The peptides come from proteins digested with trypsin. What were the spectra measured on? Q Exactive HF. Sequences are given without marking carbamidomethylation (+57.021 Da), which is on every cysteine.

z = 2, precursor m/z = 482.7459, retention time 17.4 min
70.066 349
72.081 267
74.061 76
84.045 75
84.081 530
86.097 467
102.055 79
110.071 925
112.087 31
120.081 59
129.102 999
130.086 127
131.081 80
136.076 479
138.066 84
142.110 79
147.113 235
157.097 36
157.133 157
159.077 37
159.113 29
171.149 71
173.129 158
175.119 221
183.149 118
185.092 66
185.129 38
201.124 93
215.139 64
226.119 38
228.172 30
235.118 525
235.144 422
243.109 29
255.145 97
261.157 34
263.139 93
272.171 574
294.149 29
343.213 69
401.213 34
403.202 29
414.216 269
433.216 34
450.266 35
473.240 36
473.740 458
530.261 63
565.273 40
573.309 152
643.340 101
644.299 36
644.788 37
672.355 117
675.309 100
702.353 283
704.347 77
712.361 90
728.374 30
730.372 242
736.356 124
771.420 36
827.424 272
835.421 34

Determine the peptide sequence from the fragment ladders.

Taking the precursor at m/z 482.7459 with its charge of 2+, we get a neutral mass of 963.477 Da.

y ions read from the C-terminal end; the starting point is water plus a proton (19.018):
y1 175.119: +156.101 = R
y2 272.171: +97.052 = P
y3 401.213: +129.042 = E
y4 530.261: +129.048 = E
y5 643.340: +113.079 = L/I
y6 730.372: +87.032 = S
y7 827.424: +97.052 = P
From: last y ion; to: whole peptide (MH+); difference: 137.06 = H

HPSLEEPR matches; calculated mass 963.477 Da. The mass differences alone cannot distinguish L from I.

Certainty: 99%
Fragment matches:
ion	m/z
immonium P	70.07
immonium E-H2O	84.05
immonium L/I	86.10
immonium E	102.06
immonium H	110.07
immonium R-NH3	112.09
int. PS-CO	157.10
int. SL-CO	173.13
y1	175.12
int. PS	185.09
int. SL	201.12
b2	235.12
y2-NH3	255.15
y2	272.17
y3	401.21
y7++	414.22
precursor-H2O++	473.74
y4	530.26
y5	643.34
b6-H2O	675.31
y6-H2O	712.36
y6	730.37
y7	827.42